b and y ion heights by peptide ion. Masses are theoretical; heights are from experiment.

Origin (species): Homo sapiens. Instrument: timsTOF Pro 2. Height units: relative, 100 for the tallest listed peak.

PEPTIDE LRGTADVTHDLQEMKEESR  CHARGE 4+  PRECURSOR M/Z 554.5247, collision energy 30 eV
{533.767, 100.00} b10^2+
{648.331, 99.17} y5
{520.236, 86.67} y4
{324.669, 81.69} y5^2+
{518.740, 81.69} y8^2+
{654.339, 74.17} b12^2+
{1264.584, 71.68} y10
{590.309, 61.67} b11^2+
{701.325, 61.67} y11^2+
{751.849, 54.98} y12^2+
{614.326, 50.83} b6
{713.394, 45.00} b7
{1179.612, 37.50} b11
{908.414, 23.33} y7
{814.442, 9.17} b8

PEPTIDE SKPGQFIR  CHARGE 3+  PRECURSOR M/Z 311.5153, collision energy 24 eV
{435.271, 100.00} y3
{620.352, 82.86} y5
{359.206, 79.98} y6^2+
{370.208, 71.44} b4
{288.203, 70.02} y2
{313.187, 65.72} b3
{717.404, 57.86} y6
{563.330, 50.00} y4
{498.267, 49.29} b5
{218.139, 6.43} y3^2+

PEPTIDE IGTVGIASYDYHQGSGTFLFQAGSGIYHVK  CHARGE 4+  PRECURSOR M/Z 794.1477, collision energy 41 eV
{530.283, 100.00} y10^2+
{402.224, 77.98} y7^2+
{371.229, 71.19} b4
{430.735, 68.95} y8^2+
{931.500, 68.36} y9
{733.893, 62.70} y13^2+
{927.936, 55.91} b18^2+
{854.402, 54.25} b17^2+
{775.368, 52.54} b15^2+
{603.817, 51.42} y11^2+
{984.479, 51.42} b19^2+
{383.240, 46.90} y3
{1017.513, 45.75} y19^2+
{1059.558, 44.07} y10
{1238.090, 42.94} y22^2+
{1317.125, 37.28} y24^2+
{860.462, 36.16} y8
{1099.045, 36.16} y20^2+
{546.303, 35.60} y4
{803.441, 35.60} y7
{716.409, 35.03} y6
{612.372, 34.47} b7
{428.250, 33.33} b5
{659.388, 29.37} y5
{1206.627, 25.42} y11
{1319.711, 25.42} y12
{862.467, 20.34} b9
{1281.606, 5.08} y23^2+

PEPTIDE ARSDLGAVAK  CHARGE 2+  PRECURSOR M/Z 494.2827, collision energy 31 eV
{430.204, 100.00} b4
{600.310, 100.00} b6
{671.347, 97.02} b7
{317.218, 91.02} y3
{673.388, 81.98} y7
{543.289, 66.02} b5
{770.416, 60.99} b8
{841.453, 60.99} b9
{445.277, 60.01} y5
{388.255, 56.98} y4